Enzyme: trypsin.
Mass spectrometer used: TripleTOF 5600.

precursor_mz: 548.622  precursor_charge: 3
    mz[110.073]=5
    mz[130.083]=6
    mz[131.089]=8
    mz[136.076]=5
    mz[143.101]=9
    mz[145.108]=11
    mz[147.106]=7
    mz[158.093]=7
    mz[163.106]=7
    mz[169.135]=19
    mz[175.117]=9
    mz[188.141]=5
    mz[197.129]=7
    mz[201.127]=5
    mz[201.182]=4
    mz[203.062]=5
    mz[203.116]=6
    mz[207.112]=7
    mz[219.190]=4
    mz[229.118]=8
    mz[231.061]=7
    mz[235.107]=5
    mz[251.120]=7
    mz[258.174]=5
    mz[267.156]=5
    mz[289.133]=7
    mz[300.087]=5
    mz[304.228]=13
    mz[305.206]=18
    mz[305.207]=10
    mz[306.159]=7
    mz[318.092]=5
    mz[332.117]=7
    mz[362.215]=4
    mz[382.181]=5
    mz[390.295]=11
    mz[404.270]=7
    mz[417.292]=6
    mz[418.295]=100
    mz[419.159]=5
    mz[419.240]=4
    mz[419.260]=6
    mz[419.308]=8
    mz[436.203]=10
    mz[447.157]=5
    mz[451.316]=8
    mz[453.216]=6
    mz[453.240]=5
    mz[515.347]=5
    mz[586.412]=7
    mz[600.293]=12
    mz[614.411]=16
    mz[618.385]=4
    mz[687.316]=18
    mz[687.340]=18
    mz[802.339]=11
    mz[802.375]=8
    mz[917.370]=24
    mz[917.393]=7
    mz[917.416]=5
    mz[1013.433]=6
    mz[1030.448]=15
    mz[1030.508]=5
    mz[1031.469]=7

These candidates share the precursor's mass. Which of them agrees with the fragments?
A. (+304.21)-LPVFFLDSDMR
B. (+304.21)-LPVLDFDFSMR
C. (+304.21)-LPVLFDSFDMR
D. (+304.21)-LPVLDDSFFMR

(+304.21)-LPVLDDSFFMR, labeled D.

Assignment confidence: almost certain
Identified fragments:
y1-NH3	158.09
int(PV-CO)	169.14
y1	175.12
int(PV)	197.13
int(DS)	203.06
int(SF-CO)	207.11
int(LD)	229.12
int(DD)	231.06
int(SF)	235.11
y2-NH3	289.13
whole tag	305.21
y2	306.16
int(DDS)	318.09
a1	390.30
b1	418.30
y3-NH3	436.20
y3	453.22
b2	515.35
a3	586.41
y4	600.29
b3	614.41
y5	687.34
y6	802.34
y7	917.39
y8-NH3	1013.43
y8	1030.45
y8 iso1	1031.47